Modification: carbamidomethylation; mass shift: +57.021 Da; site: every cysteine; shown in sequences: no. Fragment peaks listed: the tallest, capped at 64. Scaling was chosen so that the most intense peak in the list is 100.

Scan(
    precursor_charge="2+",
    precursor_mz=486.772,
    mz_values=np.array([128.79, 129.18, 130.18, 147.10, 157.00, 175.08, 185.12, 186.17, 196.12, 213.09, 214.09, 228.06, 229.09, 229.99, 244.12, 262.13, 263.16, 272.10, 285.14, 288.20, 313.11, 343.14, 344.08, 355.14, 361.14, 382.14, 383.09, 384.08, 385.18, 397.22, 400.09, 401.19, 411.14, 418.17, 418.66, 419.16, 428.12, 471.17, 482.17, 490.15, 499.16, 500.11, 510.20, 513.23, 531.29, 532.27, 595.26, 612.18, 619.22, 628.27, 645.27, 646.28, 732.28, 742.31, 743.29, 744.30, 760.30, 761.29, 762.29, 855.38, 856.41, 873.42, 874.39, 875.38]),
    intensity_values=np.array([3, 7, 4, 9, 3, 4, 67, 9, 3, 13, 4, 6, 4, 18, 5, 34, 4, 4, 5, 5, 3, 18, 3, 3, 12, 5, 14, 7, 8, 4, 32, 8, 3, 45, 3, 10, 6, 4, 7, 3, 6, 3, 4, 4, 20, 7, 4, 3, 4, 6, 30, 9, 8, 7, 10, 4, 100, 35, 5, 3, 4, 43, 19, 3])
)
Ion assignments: y1 +K (147.10); y2 +D (262.13); y3 +V (361.14); y4 +G (418.17); y5 +L (531.29); y6 +N (645.27); y7 +D (760.30); y8 +L (873.42); b2 +VL (213.09); y2-H2O (244.12); y3-H2O (343.14); y5-H2O (513.23); y6-NH3 (628.27); y7-H2O (742.31); y7-NH3 (743.29); y8-H2O (855.38); y8-NH3 (856.41); b6-NH3 (595.26); a2 (185.12); y5 13C (532.27); y6 13C (646.28); y7-NH3 13C (744.30); y7 13C (761.29); y8 13C (874.39)
Sequences that fit:
1) VLDNLGVDK - 0.99
Molecular formula: C42H73N11O15 | Bond coverage: 8 of 8 | Protein: ATPase AAA-2 (Tery_3380, Q10Z43) | Taxon: Trichodesmium erythraeum | Measured neutral mass: 971.529 Da | Residues the ladder does not order: none

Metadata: The biological source of the sample is Trichodesmium erythraeum IMS101. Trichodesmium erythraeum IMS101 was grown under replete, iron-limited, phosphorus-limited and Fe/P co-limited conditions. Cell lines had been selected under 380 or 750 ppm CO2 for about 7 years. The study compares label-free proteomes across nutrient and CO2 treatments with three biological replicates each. Cleavage enzyme: trypsin. What were the spectra measured on? Orbitrap Fusion. Expect fragment mass errors of up to 0.5 m/z.